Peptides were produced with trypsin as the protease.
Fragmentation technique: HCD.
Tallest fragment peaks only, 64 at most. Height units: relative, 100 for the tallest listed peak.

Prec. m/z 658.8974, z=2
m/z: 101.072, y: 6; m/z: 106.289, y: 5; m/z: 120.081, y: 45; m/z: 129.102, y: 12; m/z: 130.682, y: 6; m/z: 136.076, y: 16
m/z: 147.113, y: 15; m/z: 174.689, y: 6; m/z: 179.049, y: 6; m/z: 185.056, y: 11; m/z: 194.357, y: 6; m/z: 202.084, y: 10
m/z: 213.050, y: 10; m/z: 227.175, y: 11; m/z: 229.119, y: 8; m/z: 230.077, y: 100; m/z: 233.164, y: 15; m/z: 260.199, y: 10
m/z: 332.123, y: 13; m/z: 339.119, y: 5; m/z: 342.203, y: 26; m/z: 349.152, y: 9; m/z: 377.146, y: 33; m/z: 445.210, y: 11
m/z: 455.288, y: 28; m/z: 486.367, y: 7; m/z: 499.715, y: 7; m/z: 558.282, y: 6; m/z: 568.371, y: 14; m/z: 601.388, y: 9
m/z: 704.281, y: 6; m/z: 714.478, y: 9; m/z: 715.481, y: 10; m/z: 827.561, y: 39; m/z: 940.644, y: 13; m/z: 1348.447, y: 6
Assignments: 147.113 -> y1+ +K, 260.199 -> y2+ +L, 486.367 -> y4+ +IL, 601.388 -> y5+ +D, 714.478 -> y6+ +L, 827.561 -> y7+ +L, 940.644 -> y8+ +I, 230.077 -> b2+ +DN, 377.146 -> b3+ +F, 129.102 -> y1-H2O+, 213.050 -> b2-NH3+, 202.084 -> a2+, 349.152 -> a3+, 227.175 -> internal-IL, 229.119 -> internal-LD, 342.203 -> internal-LLD, 455.288 -> internal-ILLD, 120.081 -> imm. F
Possible identities: {"DNFILLDILLK": "99%"}
Modified residues: none
Calculated monoisotopic mass: 1315.7751 Da
Precursor error: +3.9 ppm
Precursor neutral mass: 1315.780 Da
Order not shown by the fragments: D1-N2